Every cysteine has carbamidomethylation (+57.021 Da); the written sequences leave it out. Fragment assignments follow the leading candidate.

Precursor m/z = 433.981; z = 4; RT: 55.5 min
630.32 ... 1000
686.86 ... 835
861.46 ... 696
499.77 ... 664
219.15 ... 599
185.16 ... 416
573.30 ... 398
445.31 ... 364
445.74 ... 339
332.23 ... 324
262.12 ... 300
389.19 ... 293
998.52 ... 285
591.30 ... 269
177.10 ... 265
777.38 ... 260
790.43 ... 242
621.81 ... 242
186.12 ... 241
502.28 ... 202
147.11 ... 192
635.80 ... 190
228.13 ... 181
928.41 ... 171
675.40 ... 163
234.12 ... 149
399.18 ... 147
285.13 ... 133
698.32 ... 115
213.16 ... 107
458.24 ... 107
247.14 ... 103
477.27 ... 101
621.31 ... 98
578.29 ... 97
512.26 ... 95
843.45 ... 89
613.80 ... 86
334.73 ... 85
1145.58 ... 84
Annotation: y1 147.11; internal VL-CO 185.16; internal GK 186.12; internal VL 213.16; internal FV-CO 219.15; internal LN 228.13; a3 234.12; internal FV 247.14; b3 262.12; internal FH 285.13; y3 332.23; internal NFH 399.18; y4 445.31; y12³⁺ 458.24; y9²⁺ 499.77; internal LNFH 512.26; y10²⁺ 573.30; y11-H2O²⁺ 621.31; y11-NH3²⁺ 621.81; y11²⁺ 630.32; b12-H2O²⁺ 635.80; y6 675.40; y12²⁺ 686.86; y7 790.43; y8-H2O 843.45; y8 861.46; y9 998.52; y10 1145.58
Candidate: GGFVLNFHADTELGKK (0.99)
Modifications: none; Chemical formula: C79H121N21O23; Bonds covered: 11 of 15; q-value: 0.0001; Organism: Mus musculus; Residues whose order the peaks leave open: G1-F3, T11-E12, G14-K15

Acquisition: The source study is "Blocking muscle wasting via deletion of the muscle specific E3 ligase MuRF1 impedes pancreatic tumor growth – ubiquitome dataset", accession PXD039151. The specimen is from Mus musculus. Sample details: material: tibialis anterior muscle (pooled); extract: diGly (K-ε-GG) ubiquitin remnant peptide enrichment. The digesting enzyme was trypsin. Run on Orbitrap Fusion Lumos, fragmented with HCD.